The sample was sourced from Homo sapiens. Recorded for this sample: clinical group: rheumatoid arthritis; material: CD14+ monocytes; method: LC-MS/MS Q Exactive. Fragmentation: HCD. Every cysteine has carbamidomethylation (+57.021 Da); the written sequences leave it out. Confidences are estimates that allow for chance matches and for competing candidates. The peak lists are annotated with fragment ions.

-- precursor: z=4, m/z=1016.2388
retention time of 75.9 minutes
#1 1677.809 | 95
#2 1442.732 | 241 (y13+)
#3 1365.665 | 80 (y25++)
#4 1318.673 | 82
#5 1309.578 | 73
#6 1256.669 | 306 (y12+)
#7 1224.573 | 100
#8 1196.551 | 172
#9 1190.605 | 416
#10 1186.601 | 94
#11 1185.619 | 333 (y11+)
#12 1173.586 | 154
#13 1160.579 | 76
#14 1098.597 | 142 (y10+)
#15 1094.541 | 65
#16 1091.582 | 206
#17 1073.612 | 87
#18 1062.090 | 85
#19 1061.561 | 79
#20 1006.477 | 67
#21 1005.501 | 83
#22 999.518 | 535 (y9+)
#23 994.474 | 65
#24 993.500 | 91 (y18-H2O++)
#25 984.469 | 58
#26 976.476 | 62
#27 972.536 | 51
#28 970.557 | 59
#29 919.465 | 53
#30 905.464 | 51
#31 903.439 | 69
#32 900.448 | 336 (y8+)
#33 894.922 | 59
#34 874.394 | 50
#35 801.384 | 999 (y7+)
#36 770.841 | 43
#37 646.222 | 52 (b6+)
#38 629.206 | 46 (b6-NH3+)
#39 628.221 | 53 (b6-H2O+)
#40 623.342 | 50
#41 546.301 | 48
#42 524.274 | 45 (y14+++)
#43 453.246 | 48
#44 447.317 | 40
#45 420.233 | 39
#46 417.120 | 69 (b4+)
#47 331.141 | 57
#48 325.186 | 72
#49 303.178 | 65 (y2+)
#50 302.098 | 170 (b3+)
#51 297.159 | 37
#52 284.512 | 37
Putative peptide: DGEDQTQDTELVETRPAGDGTFQKWASVVVPSGQEQR with an M+1 precursor - 90%
Modified residues: none | Elemental formula: C171H266N50O65 | Order taken from the database: D1-E3, Q5-T6, Q7-V12, E13-Q23, P31-E35, Q36-R37